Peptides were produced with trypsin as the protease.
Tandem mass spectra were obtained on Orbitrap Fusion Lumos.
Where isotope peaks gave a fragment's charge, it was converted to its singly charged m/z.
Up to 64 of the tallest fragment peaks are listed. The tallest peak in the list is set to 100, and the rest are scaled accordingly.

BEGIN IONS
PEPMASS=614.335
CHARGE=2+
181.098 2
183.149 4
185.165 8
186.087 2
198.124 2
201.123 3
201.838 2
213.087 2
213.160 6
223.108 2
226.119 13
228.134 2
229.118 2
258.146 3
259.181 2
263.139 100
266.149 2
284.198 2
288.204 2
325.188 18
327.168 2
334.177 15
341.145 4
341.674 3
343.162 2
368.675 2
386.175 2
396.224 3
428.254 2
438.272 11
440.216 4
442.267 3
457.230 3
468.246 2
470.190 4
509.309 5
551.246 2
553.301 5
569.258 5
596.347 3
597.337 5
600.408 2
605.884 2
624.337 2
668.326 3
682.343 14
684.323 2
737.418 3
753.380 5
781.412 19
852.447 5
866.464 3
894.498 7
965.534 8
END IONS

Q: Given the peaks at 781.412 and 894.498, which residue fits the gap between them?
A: The gap is 113.086, which matches leucine or isoleucine (L/I), residue mass 113.084.

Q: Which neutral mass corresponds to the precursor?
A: Subtract 1.00728 from the m/z and multiply the result by 2: 1226.655 Da.

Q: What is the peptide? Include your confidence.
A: LVEDPQVIAPF
Est. probability: 0.99

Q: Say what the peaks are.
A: 263.139 y_2, 781.412 b_7, 325.188 int PQV, 334.177 y_3, 682.343 b_6, 226.119 int PQ, 438.272 int PQVI, 965.534 b_9, 185.165 a_2, 894.498 b_8, 213.160 b_2, 509.309 int PQVIA, 440.216 int DPQV, 341.145 int DPQ, 470.190 int EDPQ, 201.123 int VE-CO, 457.230 b_4, 229.118 int VE, 284.198 int VIA, 213.087 int DP, 198.124 int PQ-CO, 228.134 int QV

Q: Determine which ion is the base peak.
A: Ion: y_2. m/z: 263.139. Corresponds to the last 2 residues (PF), charge 1+.

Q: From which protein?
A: Elongation factor 3A (YEF3, P16521), residues 276 to 286.

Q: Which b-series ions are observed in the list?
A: b2, b4, b6, b7, b8 and b9.

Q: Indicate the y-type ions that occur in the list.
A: y2 and y3.